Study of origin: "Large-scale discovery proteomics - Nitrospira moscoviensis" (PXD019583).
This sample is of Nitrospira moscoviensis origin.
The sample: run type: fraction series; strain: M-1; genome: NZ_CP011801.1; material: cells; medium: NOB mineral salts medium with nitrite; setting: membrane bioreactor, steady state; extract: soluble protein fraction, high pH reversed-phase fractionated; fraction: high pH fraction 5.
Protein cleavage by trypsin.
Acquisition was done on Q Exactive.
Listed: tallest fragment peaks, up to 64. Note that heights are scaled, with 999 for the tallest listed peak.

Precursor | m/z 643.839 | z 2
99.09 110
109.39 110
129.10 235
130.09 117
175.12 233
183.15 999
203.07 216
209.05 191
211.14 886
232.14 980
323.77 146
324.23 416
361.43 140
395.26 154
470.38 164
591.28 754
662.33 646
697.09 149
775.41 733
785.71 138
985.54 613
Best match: SDVPLLAPFDGR, 0.99
Calculated monoisotopic mass: 1285.6667 Da; Intensity explained: 82%; Protein: Putative Cation efflux system protein CzcB (NITMOv2_3909, A0A0K2GH59); Organism: Nitrospira moscoviensis; Neutral mass: 1285.663 Da; Residues the ladder does not order: S1-D2, P4-L5, P8-D10
Explained peaks:
  175.12 y1
  183.15 internal PL-CO
  203.07 b2
  211.14 internal PL
  232.14 y2
  324.23 internal PLL
  395.26 internal PLLA
  591.28 y5
  662.33 y6
  775.41 y7
  985.54 y9